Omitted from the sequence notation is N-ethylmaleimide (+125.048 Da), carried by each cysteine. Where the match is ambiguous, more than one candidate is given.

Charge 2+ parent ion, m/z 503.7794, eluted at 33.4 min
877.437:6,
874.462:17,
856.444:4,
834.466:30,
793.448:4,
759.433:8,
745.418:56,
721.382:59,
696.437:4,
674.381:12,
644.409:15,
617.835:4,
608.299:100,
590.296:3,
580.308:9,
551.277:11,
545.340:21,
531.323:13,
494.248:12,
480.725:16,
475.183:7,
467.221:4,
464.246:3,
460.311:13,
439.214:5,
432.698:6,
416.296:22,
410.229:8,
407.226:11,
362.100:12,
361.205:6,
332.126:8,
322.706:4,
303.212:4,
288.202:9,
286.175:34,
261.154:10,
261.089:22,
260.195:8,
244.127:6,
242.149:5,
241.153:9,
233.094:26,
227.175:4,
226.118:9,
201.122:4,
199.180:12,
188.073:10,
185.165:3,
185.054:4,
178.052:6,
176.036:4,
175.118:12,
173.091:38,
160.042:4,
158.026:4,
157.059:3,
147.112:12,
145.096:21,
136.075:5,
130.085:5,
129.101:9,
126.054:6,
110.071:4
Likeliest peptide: TALLGSTTSR
Probability: 0.99
Modified residues: none
Calculated mass: 1005.5455 Da
Precursor mass error: -1.2 ppm
Intensity explained: 39%
Bonds covered: 6 of 9
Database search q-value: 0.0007
Observed mass: 1005.544 Da
Stretches of unproven order: T1-A2, T7-S9
Fragment assignments:
877.437:6 <?>,
874.462:17 <?>,
856.444:4 <?>,
834.466:30 <y8>,
793.448:4 <?>,
759.433:8 <?>,
745.418:56 <?>,
721.382:59 <y7>,
696.437:4 <?>,
674.381:12 <?>,
644.409:15 <?>,
617.835:4 <?>,
608.299:100 <y6>,
590.296:3 <?>,
580.308:9 <?>,
551.277:11 <y5>,
545.340:21 <?>,
531.323:13 <?>,
494.248:12 <?>,
480.725:16 <?>,
475.183:7 <?>,
467.221:4 <?>,
464.246:3 <y4>,
460.311:13 <?>,
439.214:5 <?>,
432.698:6 <?>,
416.296:22 <?>,
410.229:8 <?>,
407.226:11 <?>,
362.100:12 <?>,
361.205:6 <?>,
332.126:8 <?>,
322.706:4 <?>,
303.212:4 <?>,
288.202:9 <?>,
286.175:34 <b3>,
261.154:10 <?>,
261.089:22 <?>,
260.195:8 <?>,
244.127:6 <?>,
242.149:5 <?>,
241.153:9 <?>,
233.094:26 <?>,
227.175:4 <int(LL)>,
226.118:9 <?>,
201.122:4 <?>,
199.180:12 <int(LL-CO)>,
188.073:10 <?>,
185.165:3 <?>,
185.054:4 <?>,
178.052:6 <?>,
176.036:4 <?>,
175.118:12 <y1>,
173.091:38 <b2>,
160.042:4 <?>,
158.026:4 <?>,
157.059:3 <?>,
147.112:12 <?>,
145.096:21 <a2>,
136.075:5 <?>,
130.085:5 <?>,
129.101:9 <?>,
126.054:6 <?>,
110.071:4 <?>

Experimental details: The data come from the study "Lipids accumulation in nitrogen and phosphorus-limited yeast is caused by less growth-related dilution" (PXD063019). Species listed for the study: Yarrowia lipolytica and Rhodotorula toruloides. Sample conditions: strain: IFO0880; material: cells; method: label-free data-dependent acquisition, Orbitrap Fusion Lumos. The peptides result from digestion with trypsin. Ion dissociation was performed by HCD.